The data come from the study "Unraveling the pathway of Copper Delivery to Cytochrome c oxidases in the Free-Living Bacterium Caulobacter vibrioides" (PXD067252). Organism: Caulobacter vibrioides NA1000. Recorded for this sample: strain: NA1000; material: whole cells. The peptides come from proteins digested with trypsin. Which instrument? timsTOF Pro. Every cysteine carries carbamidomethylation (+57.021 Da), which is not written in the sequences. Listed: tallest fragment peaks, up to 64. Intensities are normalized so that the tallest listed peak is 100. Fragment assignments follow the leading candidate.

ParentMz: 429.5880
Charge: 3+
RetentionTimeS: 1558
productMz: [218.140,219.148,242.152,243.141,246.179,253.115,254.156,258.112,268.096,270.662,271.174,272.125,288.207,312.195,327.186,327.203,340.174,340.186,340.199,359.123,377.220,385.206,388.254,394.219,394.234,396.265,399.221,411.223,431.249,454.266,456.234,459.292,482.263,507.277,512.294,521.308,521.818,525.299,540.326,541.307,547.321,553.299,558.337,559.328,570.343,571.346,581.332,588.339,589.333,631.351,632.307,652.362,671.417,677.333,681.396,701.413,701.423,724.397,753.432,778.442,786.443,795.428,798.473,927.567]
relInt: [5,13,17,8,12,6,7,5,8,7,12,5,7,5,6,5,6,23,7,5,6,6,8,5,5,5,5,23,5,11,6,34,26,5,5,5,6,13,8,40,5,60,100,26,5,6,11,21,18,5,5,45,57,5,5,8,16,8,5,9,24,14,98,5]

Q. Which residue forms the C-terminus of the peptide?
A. Lysine, i.e. K.

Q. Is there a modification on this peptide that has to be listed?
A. The answer is no.

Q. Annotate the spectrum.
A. y2+ at 246.179 | y4+ at 388.254 | y5+ at 459.292 | y6+ at 588.339 | y7+ at 701.423 | y8+ at 798.473 | y12++ at 570.343 | b7-H2O+ at 681.396 | b11-H2O++ at 512.294 | a2+ at 219.148 | int AAV at 242.152 | int EAA at 272.125 | int PLE at 340.186 | int GGKP at 340.199 | int LEAA at 385.206 | int PLEA at 411.223 | int PLEAA at 482.263 | int PLEAAA at 553.299

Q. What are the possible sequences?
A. FVGGKPLEAAAVK 99%

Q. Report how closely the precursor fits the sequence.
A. We calculate m/z 429.5871, so the error is +2.1 ppm.

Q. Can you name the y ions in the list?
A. y2, y4, y5, y6, y7, y8 and y12.